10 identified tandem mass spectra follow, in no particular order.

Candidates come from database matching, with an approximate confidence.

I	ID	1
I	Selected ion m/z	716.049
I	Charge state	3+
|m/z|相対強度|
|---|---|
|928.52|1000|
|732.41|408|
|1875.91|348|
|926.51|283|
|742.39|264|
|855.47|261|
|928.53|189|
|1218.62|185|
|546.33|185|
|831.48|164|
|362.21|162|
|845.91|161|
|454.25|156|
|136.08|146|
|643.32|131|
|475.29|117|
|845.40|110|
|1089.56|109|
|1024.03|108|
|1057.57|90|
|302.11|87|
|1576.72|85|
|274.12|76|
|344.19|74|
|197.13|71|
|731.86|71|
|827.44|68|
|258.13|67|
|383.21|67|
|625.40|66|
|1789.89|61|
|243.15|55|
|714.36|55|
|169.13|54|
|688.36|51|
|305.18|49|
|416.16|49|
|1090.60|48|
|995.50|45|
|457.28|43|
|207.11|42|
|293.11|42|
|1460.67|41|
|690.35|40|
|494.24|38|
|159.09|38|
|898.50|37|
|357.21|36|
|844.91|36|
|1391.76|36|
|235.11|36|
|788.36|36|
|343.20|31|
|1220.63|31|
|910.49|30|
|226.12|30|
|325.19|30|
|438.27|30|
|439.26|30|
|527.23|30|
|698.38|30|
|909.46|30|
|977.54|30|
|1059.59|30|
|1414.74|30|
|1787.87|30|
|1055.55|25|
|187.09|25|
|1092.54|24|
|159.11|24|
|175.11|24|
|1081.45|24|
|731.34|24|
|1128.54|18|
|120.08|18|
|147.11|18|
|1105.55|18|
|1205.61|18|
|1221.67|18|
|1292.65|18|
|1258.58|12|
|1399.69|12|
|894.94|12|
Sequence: DWNKVVLAYEPVWAIGTGK (99%)
Mods: none
Peak annotations: 136.08 imm(Y) | 147.11 y1 | 159.09 imm(W) | 197.13 internal-PV | 207.11 internal-AY-28 | 235.11 internal-AY | 274.12 a2 | 293.11 internal-YE | 302.11 b2 | 305.18 y3 | 343.20 internal-AIGT | 344.19 y4-18 | 362.21 y4 | 383.21 internal-PVW | 416.16 b3 | 454.25 internal-PVWA | 457.28 y5-18 | 475.29 y5 | 527.23 b4-17 | 546.33 y6 | 643.32 b5 | 732.41 y7 | 742.39 b6 | 827.44 b14-18^2 | 831.48 y8 | 855.47 b7 | 926.51 b8 | 928.52 y9 | 1057.57 y10 | 1089.56 b9 | 1218.62 b10 | 1220.63 y11 | 1414.74 b12

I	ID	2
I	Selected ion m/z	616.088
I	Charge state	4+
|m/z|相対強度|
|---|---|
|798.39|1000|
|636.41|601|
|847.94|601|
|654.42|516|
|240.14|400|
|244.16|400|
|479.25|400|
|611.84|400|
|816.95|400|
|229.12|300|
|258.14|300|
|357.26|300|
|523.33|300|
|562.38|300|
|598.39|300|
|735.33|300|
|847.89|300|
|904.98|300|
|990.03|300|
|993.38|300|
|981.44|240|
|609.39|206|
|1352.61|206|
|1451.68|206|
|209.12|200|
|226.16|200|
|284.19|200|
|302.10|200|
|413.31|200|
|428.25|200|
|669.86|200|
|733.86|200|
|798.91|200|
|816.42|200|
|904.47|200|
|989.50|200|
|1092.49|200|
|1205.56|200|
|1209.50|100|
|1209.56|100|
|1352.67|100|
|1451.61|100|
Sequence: LGSLIGLLVEEGEDWKHVEIPK (90%)
Mods: none
Peak annotations: 240.14 b3-18 | 244.16 y2 | 258.14 b3 | 302.10 internal-GED | 523.33 b6-18 | 636.41 b7-18 | 654.42 b7 | 733.86 y12^2 | 798.39 y13^2 | 904.47 y15^2 | 989.50 y17^2

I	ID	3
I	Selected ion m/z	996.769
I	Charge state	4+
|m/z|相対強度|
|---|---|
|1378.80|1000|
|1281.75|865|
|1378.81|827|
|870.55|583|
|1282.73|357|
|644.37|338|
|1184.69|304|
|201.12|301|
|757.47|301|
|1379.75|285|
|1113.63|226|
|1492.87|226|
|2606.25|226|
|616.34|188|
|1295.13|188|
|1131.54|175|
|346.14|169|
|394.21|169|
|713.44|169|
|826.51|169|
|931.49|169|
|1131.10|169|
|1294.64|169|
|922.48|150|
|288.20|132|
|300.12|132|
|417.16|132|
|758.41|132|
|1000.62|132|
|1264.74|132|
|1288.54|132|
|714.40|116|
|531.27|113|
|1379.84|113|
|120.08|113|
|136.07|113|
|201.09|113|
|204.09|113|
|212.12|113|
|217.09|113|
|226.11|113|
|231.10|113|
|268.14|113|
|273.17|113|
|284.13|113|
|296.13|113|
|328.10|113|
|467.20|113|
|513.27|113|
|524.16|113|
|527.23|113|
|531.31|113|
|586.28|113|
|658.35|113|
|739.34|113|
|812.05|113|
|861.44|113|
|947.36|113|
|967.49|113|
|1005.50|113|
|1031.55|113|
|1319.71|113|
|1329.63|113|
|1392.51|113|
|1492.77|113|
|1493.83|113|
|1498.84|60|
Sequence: SLLGKDVLFLKDC[+57.0215]VGSEAEQAC[+57.0215]ANPPAGSVILLENLR (90%)
Mods: carbamidomethylation on C13 and carbamidomethylation on C22
Source protein: Phosphoglycerate kinase 2 (PGK2, Q6RI85)
Peak annotations: 120.08 imm(F) | 201.12 b2 | 288.20 y2 | 417.16 internal-SEAE | 513.27 y4-18 | 644.37 y5 | 757.47 y6 | 826.51 b8 | 870.55 y7 | 922.48 b17-18^2 | 931.49 b17^2 | 1184.69 y11 | 1264.74 y12-17 | 1281.75 y12 | 1294.64 b24-18^2 | 1295.13 b24-17^2 | 1378.80 y13 | 1492.87 y14 | 2606.25 b24

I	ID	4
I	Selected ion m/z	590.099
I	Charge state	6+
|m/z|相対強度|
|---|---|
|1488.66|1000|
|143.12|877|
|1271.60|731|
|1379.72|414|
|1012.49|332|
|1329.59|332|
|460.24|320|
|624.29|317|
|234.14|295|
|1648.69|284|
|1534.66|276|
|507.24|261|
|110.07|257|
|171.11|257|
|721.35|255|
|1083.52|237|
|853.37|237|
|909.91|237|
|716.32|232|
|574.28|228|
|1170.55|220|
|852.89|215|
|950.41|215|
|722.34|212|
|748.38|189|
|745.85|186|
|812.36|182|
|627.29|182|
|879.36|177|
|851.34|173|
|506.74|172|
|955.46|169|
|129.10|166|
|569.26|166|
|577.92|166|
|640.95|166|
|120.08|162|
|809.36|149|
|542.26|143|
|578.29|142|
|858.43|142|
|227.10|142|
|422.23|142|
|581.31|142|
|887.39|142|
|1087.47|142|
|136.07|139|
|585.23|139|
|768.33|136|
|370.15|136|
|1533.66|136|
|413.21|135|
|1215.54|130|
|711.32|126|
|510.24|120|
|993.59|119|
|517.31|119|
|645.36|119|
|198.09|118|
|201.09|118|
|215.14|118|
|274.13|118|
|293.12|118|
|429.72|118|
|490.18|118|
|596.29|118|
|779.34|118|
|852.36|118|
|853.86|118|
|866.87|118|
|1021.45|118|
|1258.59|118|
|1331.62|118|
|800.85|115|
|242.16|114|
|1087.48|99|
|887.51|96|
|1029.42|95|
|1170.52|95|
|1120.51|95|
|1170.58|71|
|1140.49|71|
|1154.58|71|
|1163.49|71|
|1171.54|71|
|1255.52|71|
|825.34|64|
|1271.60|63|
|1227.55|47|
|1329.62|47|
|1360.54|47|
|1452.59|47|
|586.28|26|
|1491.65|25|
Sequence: GLAEGDHGFHVHQFGDNTQGC[+57.0215]TSAGPHFNPESK (99%)
Mods: carbamidomethylation on C21
Source protein: Superoxide dismutase [Cu-Zn] (SOD1, P04178)
Peak annotations: 110.07 imm(H) | 120.08 imm(F) | 143.12 a2 | 171.11 b2 | 201.09 internal-AE | 227.10 internal-PE | 429.72 y7^2 | 460.24 y4 | 506.74 y9^2 | 542.26 y10^2 | 574.28 y5 | 627.29 y12-18^2 | 716.32 y13^2 | 721.35 y6 | 852.89 b16^2 | 909.91 b17^2 | 955.46 y8 | 1012.49 y9 | 1021.45 b10 | 1083.52 y10 | 1120.51 b11 | 1170.55 y11 | 1271.60 y12 | 1488.66 y14

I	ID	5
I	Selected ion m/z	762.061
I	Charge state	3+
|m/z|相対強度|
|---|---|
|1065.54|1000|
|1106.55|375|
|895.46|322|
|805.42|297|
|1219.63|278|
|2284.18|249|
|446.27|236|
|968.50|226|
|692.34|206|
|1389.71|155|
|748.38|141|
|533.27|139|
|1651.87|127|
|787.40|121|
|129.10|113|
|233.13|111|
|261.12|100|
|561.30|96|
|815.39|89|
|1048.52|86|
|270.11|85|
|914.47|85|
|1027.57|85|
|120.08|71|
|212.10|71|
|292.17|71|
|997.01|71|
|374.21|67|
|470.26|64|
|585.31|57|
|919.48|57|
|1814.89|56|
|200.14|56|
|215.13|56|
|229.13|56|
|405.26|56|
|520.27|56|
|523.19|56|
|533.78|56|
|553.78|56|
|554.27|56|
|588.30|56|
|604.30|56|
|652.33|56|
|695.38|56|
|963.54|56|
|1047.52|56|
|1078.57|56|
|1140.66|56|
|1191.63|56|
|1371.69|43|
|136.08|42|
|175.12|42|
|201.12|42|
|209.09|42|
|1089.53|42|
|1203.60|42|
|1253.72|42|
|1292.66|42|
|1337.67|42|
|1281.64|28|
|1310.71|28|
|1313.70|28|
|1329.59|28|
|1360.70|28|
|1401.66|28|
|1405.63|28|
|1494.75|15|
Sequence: YKLDLDFPNLPYLMDGKNK (99%)
Mods: none
Source protein: Glutathione S-transferase (GSTM3, A0A4X1TEC6)
Peak annotations: 120.08 imm(F) | 136.08 imm(Y) | 212.10 internal-PN | 233.13 internal-PY-28 | 261.12 internal-PY | 292.17 b2 | 374.21 internal-LPY | 446.27 y4 | 520.27 b4 | 533.27 y9^2 | 553.78 b9^2 | 561.30 y5 | 692.34 y6 | 695.38 y12^2 | 748.38 b6 | 787.40 y7-18 | 805.42 y7 | 895.46 b7 | 968.50 y8 | 997.01 y17^2 | 1047.52 y9-18 | 1048.52 y9-17 | 1065.54 y9 | 1089.53 b9-17 | 1106.55 b9 | 1191.63 a10 | 1219.63 b10 | 1292.66 y11 | 1371.69 y12-18 | 1389.71 y12

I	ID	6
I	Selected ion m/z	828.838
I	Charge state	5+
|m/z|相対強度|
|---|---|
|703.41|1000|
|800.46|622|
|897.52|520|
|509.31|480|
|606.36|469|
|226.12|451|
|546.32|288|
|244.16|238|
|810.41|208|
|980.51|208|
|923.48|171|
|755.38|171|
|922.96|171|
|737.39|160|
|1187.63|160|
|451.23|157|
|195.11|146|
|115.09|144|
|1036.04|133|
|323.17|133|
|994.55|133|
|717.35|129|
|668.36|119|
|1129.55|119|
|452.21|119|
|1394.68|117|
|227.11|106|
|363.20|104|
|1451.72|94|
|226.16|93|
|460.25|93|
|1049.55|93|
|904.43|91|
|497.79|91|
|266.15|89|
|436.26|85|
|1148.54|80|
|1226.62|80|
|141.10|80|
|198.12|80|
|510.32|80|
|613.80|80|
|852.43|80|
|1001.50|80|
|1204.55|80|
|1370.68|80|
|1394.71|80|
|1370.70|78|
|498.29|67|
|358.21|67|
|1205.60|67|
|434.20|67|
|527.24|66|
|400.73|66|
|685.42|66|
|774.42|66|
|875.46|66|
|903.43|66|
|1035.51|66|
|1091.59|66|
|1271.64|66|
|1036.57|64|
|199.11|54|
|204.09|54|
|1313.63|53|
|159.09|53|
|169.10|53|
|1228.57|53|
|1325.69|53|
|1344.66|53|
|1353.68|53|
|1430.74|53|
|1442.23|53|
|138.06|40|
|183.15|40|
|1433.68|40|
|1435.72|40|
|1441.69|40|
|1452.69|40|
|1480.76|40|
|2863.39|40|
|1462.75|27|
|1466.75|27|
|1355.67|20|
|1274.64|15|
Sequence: APPPQPEPKPEPEPQPQPQPQPIKEEASPPPPPPPPAPK (90%)
Mods: none
Peak annotations: 141.10 a2 | 169.10 b2 | 195.11 internal-PP | 198.12 y4-17^2 | 226.12 internal-PQ | 226.16 y2-18 | 244.16 y2 | 266.15 b3 | 323.17 internal-PPQ | 363.20 b4 | 400.73 y8^2 | 436.26 internal-PQPI | 451.23 internal-PQPQ | 452.21 internal-PQPE | 460.25 internal-PPPPA | 497.79 y10^2 | 509.31 y5 | 546.32 y11^2 | 606.36 y6 | 668.36 internal-PIKEEA | 703.41 y7 | 717.35 b7 | 800.46 y8 | 810.41 b15^2 | 897.52 y9 | 922.96 b17^2 | 994.55 y10 | 1035.51 b19^2 | 1091.59 y21-17^2 | 1394.71 b13

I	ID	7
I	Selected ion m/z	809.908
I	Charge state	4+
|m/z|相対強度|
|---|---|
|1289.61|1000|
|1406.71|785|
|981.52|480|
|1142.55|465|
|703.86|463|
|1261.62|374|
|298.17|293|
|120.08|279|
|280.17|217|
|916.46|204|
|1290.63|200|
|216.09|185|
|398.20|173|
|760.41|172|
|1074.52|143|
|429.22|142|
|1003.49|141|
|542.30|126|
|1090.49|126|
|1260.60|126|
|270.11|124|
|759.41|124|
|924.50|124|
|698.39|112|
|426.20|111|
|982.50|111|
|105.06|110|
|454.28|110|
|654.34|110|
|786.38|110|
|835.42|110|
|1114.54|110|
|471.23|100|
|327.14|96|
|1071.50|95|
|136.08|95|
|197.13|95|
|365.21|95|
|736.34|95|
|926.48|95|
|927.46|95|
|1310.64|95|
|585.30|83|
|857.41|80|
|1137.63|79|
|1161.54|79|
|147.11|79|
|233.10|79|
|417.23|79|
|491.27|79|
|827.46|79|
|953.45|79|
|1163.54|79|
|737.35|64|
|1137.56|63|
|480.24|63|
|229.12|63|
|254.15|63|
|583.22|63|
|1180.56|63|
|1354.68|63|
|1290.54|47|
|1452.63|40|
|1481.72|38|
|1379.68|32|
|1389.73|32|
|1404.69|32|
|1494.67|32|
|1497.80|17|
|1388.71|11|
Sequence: SQAEDVRVEGAFPVTMLPGDGVGPELMHAVK (90%)
Mods: none
Peak annotations: 120.08 imm(F) | 147.11 y1 | 197.13 internal-PV | 216.09 b2 | 233.10 internal-TM | 254.15 internal-VGP | 270.11 b3-17 | 280.17 internal-PVT-18 | 298.17 internal-PVT | 426.20 internal-PGDGV | 454.28 y4 | 491.27 y9^2 | 542.30 internal-PVTML | 698.39 y6 | 703.86 y14^2 | 760.41 y15^2 | 786.38 b7 | 924.50 y8 | 981.52 y9 | 1071.50 b10 | 1137.63 y11 | 1142.55 b11 | 1261.62 a12 | 1289.61 b12 | 1388.71 y14-18 | 1406.71 y14

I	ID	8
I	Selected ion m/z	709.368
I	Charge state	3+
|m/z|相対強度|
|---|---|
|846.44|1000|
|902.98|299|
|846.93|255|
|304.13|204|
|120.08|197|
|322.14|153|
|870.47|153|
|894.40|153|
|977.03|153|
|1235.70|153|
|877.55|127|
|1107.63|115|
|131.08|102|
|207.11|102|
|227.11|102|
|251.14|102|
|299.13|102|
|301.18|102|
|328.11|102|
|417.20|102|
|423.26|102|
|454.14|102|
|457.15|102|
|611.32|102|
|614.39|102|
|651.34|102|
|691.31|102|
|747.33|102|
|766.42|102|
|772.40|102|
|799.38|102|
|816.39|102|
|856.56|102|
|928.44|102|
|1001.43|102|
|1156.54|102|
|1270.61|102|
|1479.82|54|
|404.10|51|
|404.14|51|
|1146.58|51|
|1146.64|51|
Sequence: SSFLPDDEKTELLDLLYK (90%)
Mods: none
Source protein: Adenosine deaminase (ADA, A0A0B8RW47)
Peak annotations: 120.08 imm(F) | 304.13 b3-18 | 322.14 b3 | 423.26 y3 | 457.15 internal-PDDE | 846.44 y14^2 | 877.55 y7 | 902.98 y15^2 | 1107.63 y9 | 1479.82 y12

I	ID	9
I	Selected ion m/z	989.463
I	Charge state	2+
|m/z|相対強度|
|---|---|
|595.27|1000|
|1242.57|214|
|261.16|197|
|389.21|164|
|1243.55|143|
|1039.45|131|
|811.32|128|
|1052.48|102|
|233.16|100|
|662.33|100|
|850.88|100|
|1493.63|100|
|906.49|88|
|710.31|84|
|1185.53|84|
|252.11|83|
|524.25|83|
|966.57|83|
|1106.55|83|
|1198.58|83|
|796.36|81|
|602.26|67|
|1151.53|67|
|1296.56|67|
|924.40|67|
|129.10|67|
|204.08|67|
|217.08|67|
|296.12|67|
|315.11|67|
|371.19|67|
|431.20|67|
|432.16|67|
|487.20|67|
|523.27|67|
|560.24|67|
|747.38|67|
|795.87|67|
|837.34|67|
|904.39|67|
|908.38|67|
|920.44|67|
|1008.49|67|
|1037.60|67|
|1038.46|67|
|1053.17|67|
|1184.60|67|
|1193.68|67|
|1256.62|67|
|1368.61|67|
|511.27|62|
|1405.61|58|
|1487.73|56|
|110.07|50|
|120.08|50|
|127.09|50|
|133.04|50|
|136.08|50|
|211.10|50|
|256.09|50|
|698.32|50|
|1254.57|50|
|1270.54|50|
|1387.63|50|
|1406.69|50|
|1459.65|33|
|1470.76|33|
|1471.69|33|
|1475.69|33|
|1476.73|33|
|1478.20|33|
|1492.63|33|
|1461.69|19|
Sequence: LFQPSYGFNLTDPYC[+57.0215]R (99%)
Mods: carbamidomethylation on C15
Peak annotations: 120.08 imm(F) | 136.08 imm(Y) | 233.16 a2 | 261.16 b2 | 389.21 b3 | 595.27 y4 | 811.32 y6 | 850.88 y14-17^2 | 924.40 y15-17^2 | 1038.46 y8 | 1185.53 y9 | 1242.57 y10 | 1387.63 y11-18 | 1405.61 y11 | 1492.63 y12

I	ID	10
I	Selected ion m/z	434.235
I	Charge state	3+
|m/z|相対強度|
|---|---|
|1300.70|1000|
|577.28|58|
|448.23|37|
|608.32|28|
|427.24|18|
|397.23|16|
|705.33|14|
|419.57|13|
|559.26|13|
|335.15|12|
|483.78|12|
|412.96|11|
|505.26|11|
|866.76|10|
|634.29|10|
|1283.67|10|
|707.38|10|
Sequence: TRRPNVELC[+57.0215]R (90%)
Mods: carbamidomethylation on C9
Peak annotations: 335.15 y2 | 397.23 b3-17 | 427.24 b7^2 | 448.23 y3 | 483.78 b8^2 | 559.26 y4-18 | 577.28 y4 | 608.32 b5-17 | 1300.70 precursor

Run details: Organism of origin: Sus scrofa domesticus. Sperm pellets extracted in urea/thiourea/CHAPS buffer, cleaned by 1D SDS-PAGE, in-gel trypsin digestion; nanoLC C18 180 min gradient on TripleTOF 5600, data-dependent acquisition for the spectral library and SWATH for quantification. Sample details: material: spermatozoa. The digestion used trypsin. Data acquired on TripleTOF 5600.